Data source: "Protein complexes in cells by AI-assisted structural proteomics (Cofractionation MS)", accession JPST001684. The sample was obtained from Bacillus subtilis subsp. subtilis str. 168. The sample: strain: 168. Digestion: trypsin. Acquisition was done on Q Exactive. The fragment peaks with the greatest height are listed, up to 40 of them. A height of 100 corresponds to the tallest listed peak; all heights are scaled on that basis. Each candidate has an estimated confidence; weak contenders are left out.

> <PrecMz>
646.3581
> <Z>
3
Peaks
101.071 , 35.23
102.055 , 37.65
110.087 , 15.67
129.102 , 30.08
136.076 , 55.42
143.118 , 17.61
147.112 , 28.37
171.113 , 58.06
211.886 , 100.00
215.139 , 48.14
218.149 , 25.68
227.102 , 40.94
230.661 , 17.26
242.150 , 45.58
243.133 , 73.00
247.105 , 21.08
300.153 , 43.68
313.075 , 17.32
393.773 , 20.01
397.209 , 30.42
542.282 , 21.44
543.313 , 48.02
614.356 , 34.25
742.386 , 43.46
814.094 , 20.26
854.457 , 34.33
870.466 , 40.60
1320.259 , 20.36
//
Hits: no confident match
Measured neutral mass: 1936.052 Da